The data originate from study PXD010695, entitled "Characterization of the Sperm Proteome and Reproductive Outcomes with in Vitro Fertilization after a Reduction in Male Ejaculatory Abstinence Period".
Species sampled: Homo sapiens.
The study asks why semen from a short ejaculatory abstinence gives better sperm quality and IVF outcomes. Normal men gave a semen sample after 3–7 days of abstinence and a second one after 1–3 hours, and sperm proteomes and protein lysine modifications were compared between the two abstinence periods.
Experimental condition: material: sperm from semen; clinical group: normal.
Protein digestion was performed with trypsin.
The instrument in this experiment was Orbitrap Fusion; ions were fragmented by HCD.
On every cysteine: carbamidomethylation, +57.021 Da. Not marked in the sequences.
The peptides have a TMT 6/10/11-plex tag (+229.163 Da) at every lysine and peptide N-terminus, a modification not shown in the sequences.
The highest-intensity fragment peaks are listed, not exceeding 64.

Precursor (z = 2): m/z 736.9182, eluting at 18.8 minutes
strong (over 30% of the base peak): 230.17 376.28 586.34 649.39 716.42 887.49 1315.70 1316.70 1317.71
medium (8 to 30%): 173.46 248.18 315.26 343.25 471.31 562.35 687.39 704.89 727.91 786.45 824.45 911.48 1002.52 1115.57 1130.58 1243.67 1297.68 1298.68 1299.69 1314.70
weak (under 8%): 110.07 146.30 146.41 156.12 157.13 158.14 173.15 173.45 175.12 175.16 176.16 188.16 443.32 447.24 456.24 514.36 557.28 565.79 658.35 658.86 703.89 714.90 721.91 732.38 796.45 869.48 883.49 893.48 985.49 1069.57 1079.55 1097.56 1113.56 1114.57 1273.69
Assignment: LQDTHSWK
Confidence in the match: firm
Chemical formula: C61[13C]8H107N15[15N]2O18 | Calculated monoisotopic mass: 1471.8189 Da | Precursor error: +2.0 ppm | Explained intensity: 53% | Backbone bonds with an ion: 7 of 7 | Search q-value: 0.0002 | Order not shown by the fragments: none
Peaks accounted for: 376.28 [y1] | 562.35 [y2] | 649.39 [y3] | 786.45 [y4] | 887.49 [y5] | 1002.52 [y6] | 1130.58 [y7] | 565.79 [y7²⁺] | 343.25 [b1] | 471.31 [b2] | 586.34 [b3] | 687.39 [b4] | 824.45 [b5] | 911.48 [b6] | 456.24 [b6²⁺] | 1097.56 [b7] | 869.48 [y5-H2O] | 985.49 [y6-NH3] | 1113.56 [y7-NH3] | 557.28 [y7-NH3²⁺] | 893.48 [b6-H2O] | 447.24 [b6-H2O²⁺] | 1079.55 [b7-H2O] | 315.26 [a1] | 443.32 [a2] | 796.45 [a5] | 883.49 [a6] | 1069.57 [a7] | 727.91 [prec-H2O²⁺] | 110.07 [immonium H] | 230.17 [cleaved tag]